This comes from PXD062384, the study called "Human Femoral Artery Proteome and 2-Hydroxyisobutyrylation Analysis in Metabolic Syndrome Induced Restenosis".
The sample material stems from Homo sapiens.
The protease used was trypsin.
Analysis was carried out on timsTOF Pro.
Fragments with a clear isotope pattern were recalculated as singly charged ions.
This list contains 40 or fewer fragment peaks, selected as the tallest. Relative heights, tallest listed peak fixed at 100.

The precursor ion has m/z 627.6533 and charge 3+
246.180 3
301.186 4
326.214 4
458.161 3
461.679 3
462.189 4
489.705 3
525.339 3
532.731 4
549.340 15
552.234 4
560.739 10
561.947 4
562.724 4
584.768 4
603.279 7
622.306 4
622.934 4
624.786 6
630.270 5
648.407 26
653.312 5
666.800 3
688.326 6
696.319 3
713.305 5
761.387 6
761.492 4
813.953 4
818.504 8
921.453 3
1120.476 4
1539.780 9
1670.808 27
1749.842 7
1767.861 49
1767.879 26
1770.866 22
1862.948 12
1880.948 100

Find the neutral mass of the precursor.
The calculation (m/z − 1.00728) × 3 returns 1879.938 Da.

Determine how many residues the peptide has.
Residues: 17.

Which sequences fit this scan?
LPMC[Carbamidomethyl]DKC[Carbamidomethyl]GTGIVGVFVK, very strong

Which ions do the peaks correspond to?
246.180: y2, 549.340: y5, 648.407: y6, 761.492: y7, 818.504: y8, 1539.780: y14, 1670.808: y15, 1767.861: y16, 1120.476: b10, 560.739: b10(2+), 666.800: b12(2+), 761.387: y14-18(2+), 1749.842: y16-18, 1880.948: p

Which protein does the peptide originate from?
PDZ and LIM domain protein 1 (PDLIM1, O00151), residues 257 to 273.

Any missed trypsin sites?
Yes; the enzyme missed 1, after K6.

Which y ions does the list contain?
y2, y5, y6, y7, y8, y14, y15 and y16.

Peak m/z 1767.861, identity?
The peak at m/z 1767.861 is assigned to y16, which represents the last 16 residues (PMCDKCGTGIVGVFVK), charge 1+.